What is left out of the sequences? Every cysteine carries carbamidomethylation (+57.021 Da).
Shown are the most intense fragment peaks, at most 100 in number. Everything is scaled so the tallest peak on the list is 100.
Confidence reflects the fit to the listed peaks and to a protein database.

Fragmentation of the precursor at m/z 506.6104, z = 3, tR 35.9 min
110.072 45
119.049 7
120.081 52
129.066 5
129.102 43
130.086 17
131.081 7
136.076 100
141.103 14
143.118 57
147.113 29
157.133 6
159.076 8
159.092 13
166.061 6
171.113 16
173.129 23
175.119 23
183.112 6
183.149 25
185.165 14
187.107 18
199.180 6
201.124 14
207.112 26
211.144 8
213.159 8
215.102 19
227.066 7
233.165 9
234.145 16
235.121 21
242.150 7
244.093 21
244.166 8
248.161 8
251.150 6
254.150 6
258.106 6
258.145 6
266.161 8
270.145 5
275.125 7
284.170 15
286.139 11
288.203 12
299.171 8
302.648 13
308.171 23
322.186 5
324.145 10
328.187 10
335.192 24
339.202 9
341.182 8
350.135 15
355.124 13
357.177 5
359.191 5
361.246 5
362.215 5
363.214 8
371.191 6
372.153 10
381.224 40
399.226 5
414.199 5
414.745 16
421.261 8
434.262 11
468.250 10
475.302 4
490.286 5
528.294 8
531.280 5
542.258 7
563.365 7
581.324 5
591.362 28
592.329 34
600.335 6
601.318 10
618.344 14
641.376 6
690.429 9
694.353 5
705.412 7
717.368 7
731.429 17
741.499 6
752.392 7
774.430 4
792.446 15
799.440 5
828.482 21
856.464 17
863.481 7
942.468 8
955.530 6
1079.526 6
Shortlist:
  GIQDQLASLSAVTSK, confident
Calculated mass: 1516.8097 Da
Bonds covered: 12 of 14
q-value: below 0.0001
Protein: Sj ts4 protein (EmuJ_000393000, A0A068XWY5)
Species: Echinococcus multilocularis
Measured neutral mass: 1516.809 Da
Order taken from the database: G1-I2, S10-A11
Annotation: 143.118 (a2); 129.102 (y1-H2O); 592.329 (y6); 147.113 (y1); 335.192 (y3); 130.086 (y1-NH3); 234.145 (y2); 171.113 (b2); 792.446 (y8); 434.262 (y4); 601.318 (y12-H2O²⁺); 372.153 (int QDQ); 299.171 (b3); 705.412 (y7); 863.481 (y9); 542.258 (b5); 258.145 (int SAV); 357.177 (int IQD); 359.191 (int ASLS); 414.199 (b4); 774.430 (y8-H2O)
Probable second peptide in the scan: VAHLLGVPLQELTK (3+), giving 248.161 (y2); 308.171 (b3); 361.246 (y3); 490.286 (y4); 591.362 (b6); 618.344 (y5); 690.429 (b7); 731.429 (y6); 828.482 (y7)

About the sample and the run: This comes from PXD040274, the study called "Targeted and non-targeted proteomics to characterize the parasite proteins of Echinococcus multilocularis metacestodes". The sample analysed here came from Echinococcus multilocularis. Experimental condition: material: metacestode vesicle tissue; method: nanoLC C18, Q Exactive, data-dependent label-free. The peptides come from proteins digested with trypsin. Fragmentation: HCD.